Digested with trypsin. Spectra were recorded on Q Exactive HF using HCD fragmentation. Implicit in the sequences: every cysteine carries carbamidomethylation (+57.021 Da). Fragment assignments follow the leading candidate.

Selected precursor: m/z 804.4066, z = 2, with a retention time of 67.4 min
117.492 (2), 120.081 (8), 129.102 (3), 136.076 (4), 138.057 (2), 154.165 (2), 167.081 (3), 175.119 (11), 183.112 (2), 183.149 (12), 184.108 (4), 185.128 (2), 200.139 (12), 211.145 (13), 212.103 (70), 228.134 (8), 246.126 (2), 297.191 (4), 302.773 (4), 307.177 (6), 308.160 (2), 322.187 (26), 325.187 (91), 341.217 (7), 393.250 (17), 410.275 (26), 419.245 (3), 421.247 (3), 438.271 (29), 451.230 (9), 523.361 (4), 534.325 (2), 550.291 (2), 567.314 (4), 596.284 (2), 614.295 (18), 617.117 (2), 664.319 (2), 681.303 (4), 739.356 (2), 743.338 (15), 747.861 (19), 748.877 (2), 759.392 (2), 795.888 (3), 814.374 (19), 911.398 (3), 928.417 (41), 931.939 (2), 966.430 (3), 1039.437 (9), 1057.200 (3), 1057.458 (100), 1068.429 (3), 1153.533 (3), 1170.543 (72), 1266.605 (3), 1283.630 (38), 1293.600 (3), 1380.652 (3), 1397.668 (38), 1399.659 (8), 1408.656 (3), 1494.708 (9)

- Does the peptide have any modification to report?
  No, none.

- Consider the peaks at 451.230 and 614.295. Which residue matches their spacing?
  Measured gap 163.065 versus residue mass 163.063: a match to tyrosine (Y).

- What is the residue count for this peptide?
  Peptide length = 13 residues.

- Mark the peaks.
  1057.458 → y(8)
325.187 → b(3)
1170.543 → y(9)
212.103 → internal-PN
928.417 → y(7)
1397.668 → y(11)
1283.630 → y(10)
438.271 → b(4)
322.187 → y(2)
410.275 → a(4)
814.374 → y(6)
747.861 → y(12)^2
614.295 → y(4)
743.338 → y(5)
211.145 → b(2)
200.139 → internal-NL-28
183.149 → a(2)
175.119 → y(1)
451.230 → y(3)
120.081 → imm(F)
228.134 → internal-NL
341.217 → internal-NLI
307.177 → b(3)-18
136.076 → imm(Y)
184.108 → internal-PN-28
297.191 → a(3)
567.314 → internal-PNLIE
911.398 → y(7)-17
1266.605 → y(10)-17
421.247 → b(4)-17
795.888 → precursor-17^2
1380.652 → y(11)-17
308.160 → b(3)-17
739.356 → y(12)-17^2
534.325 → b(5)-17
596.284 → y(4)-18

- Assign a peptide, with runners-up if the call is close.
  {"IPNLIENAEYEFR": 0.99}

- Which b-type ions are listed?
  b2, b3 and b4.